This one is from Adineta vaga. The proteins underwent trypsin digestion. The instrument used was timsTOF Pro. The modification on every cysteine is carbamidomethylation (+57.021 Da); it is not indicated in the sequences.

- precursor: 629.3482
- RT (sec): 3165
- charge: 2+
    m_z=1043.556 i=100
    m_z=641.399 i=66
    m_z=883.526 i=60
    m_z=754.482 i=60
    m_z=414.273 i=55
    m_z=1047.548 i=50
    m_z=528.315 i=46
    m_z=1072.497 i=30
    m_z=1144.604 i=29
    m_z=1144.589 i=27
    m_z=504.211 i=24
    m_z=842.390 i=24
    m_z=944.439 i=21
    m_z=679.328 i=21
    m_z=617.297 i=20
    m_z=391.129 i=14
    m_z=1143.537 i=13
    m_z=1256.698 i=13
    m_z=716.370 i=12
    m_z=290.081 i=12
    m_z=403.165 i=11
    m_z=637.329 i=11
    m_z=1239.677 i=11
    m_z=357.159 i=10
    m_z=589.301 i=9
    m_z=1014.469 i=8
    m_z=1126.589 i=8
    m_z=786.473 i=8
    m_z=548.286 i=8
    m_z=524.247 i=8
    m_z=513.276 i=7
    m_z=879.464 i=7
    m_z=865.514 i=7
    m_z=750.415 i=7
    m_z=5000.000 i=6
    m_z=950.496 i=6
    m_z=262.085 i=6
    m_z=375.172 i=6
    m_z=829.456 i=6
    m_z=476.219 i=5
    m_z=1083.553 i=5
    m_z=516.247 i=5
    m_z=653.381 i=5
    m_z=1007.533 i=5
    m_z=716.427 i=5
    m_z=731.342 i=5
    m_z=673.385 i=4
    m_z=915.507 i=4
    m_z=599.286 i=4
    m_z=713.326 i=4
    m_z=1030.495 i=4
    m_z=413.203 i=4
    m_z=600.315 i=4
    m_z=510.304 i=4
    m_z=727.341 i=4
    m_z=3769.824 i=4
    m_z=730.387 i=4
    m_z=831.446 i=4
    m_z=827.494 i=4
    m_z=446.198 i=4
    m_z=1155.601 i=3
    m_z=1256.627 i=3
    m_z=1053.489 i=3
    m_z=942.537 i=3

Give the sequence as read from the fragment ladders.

With a charge of 2+, the precursor at m/z 629.3482 amounts to 1256.682 Da as a neutral molecule.

Stepping through the y ions from the C-terminus, beginning from water plus a proton (19.018):
y(n) 414.273: +395.255 = an unresolved gap
y(n) 528.315: +114.042 = N
y(n) 641.399: +113.084 = L/I
y(n) 754.482: +113.083 = L/I
y(n) 883.526: +129.044 = E
y(n) 1043.556: +160.030 = C(+57.02)
y(n) 1144.604: +101.048 = T
How far from the last y ion to MH+? 113.09 = L/I

From a start of one proton (1.007), the b ions read from the N-terminal end:
b(n) 375.172: +374.165 = an unresolved gap
b(n) 504.211: +129.039 = E
b(n) 617.297: +113.086 = L/I
b(n) 730.387: +113.090 = L/I

Combined: LTCELLN(395.255 Da). These steps give only the mass of each gap. Mass does not tell L from I, so L stands for either.

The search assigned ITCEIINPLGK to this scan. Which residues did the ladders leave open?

395.255 Da is PLGK, whose residues add up to 395.253.
Its calculated mass is 1256.680 Da, and the precursor gives 1256.682.

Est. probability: 99%
Peak labels:
mz,ion
414.27,y(4)
528.32,y(5)
641.40,y(6)
754.48,y(7)
883.53,y(8)
1043.56,y(9)
1144.60,y(10)
375.17,b(3)
504.21,b(4)
617.30,b(5)
730.39,b(6)
865.51,y(8)-H2O
513.28,y(9)-H2O 2+
1126.59,y(10)-H2O
357.16,b(3)-H2O
599.29,b(5)-H2O
476.22,a(4)
589.30,a(5)
262.09,internal TC
290.08,internal CE
391.13,internal TCE
403.17,internal CEI
516.25,internal CEII